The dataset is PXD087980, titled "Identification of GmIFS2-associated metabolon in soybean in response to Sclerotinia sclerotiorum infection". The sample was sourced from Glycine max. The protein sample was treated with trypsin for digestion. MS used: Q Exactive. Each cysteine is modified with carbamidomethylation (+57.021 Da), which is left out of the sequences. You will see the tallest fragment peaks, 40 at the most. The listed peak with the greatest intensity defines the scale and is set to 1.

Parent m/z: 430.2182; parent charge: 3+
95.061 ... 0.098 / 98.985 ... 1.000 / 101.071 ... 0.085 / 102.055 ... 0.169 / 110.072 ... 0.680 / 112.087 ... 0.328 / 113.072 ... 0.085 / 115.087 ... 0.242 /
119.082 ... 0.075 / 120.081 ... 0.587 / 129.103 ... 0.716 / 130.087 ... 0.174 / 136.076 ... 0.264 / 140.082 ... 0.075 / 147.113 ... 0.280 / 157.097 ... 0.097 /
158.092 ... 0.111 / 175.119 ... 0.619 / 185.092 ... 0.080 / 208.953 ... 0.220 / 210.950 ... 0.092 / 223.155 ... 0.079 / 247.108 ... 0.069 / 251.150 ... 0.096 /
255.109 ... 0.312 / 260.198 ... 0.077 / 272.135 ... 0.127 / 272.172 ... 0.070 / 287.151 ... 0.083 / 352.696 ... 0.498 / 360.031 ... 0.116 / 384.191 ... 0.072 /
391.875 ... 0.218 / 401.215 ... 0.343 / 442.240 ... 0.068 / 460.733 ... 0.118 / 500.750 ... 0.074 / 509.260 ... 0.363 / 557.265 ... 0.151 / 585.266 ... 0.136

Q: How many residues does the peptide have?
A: Length: 10 residues.

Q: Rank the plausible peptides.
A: DRPSEFRPER
Confidence in the match: 99%
Next best: none found

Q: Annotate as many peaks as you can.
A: y1 175.119; y3 401.215; y5^2 352.696; y7^2 460.733; y8^2 509.260; y9^3 391.875; b2 272.135; b5 585.266; y1-17 158.092; y3-17 384.191; y8-17^2 500.750; b2-17 255.109; a5 557.265; imm. E 102.055; imm. R-17 112.087; imm. F 120.081